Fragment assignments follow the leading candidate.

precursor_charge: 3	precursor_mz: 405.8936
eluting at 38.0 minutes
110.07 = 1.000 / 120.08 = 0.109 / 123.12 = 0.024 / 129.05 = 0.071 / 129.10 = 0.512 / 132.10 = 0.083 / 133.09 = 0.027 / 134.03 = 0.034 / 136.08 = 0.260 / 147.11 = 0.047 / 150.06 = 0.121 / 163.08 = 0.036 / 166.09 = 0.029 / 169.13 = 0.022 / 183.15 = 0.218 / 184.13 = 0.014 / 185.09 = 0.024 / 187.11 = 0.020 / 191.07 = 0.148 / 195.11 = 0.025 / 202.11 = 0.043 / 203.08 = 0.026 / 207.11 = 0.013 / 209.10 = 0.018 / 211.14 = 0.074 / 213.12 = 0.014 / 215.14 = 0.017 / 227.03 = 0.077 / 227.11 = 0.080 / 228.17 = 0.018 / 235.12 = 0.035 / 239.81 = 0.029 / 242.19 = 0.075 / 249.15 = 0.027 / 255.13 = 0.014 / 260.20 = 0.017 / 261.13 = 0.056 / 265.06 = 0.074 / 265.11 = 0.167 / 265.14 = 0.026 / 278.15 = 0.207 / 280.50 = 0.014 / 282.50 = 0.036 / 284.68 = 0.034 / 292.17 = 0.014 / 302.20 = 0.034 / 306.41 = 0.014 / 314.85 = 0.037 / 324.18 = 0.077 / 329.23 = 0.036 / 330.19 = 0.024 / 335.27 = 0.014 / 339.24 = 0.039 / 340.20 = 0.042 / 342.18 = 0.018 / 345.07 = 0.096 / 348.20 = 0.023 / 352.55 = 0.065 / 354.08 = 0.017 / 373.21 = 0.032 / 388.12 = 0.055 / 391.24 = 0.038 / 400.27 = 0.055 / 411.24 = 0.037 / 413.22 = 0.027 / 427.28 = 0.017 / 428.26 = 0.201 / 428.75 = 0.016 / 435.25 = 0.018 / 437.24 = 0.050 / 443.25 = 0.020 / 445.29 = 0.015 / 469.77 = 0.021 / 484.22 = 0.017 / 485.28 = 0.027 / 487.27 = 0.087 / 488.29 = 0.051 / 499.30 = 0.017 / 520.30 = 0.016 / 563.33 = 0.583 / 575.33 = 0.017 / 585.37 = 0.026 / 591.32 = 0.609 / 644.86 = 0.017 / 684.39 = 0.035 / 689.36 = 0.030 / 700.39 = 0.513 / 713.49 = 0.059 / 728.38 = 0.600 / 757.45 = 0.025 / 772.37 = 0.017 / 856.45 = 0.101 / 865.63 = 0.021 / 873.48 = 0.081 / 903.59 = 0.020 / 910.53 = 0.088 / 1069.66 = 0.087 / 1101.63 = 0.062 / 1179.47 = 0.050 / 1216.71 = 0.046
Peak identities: y1 (150.06) | y2 (278.15) | y3 (391.24) | y4 (488.29) | b4 (428.26) | b5 (591.32) | b6 (728.38) | b7 2+ (413.22) | b8 2+ (469.77) | y2-NH3 (261.13) | b2-NH3 (227.11) | b3-NH3 (340.20) | b4-NH3 (411.24) | a3 (329.23) | a4 (400.27) | a5 (563.33) | a6 (700.39) | internal PLK (339.24) | internal HPL (348.20) | imm H (110.07) | imm Y (136.08)
Peptide candidates:
1) SRLAYHPLKM: 99%
Theoretical neutral mass: 1214.6594 Da
Precursor error: -0.4 ppm
Intensity explained: 54%
Cleavages seen: 6 of 9
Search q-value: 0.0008
Measured neutral mass: 1214.659 Da
Order not fixed by the main ion series: S1-A4

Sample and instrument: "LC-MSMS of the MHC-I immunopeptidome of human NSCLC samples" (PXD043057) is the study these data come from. Sample: Homo sapiens. Experimental condition: material: lung tumor tissue; clinical group: non-small cell lung carcinoma; extract: MHC class I immunoprecipitation (W6/32), eluted peptides. The peptides were analyzed without enzymatic digestion. The experiment used orbitrap as its mass spectrometer.